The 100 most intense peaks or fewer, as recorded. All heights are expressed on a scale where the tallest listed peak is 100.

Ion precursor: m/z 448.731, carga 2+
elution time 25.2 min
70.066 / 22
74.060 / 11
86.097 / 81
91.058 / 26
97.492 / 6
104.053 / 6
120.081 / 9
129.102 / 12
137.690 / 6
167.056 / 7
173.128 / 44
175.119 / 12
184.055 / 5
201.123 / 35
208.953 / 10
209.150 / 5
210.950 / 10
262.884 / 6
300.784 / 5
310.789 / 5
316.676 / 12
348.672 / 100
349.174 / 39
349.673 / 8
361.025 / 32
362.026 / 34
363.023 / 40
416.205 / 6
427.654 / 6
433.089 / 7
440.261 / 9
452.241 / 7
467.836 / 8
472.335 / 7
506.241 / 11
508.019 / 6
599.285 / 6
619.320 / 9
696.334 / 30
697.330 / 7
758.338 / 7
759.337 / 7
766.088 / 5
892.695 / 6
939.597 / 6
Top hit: LSPM[Oxidation]AYAK
Conf.: fair
Other candidates: n/a
Fragment ions:
y5: 599.285
y6 +P: 696.334
y6^2: 348.672
b2 +LS: 201.123
y1-H2O: 129.102
y6-CH4SO^2: 316.676
a2: 173.128
immonium P: 70.066
immonium L/I: 86.097
immonium M: 104.053
y6^2 iso1: 349.174
y6^2 iso2: 349.673

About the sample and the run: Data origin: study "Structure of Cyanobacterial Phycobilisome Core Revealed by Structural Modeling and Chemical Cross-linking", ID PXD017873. organism=Synechocystis sp. PCC 6803 substr. GT-S. Conditions of this sample: treatment: BS3 chemical cross-linking. Enzyme used for proteolysis: trypsin. Instrument used: Q Exactive HF.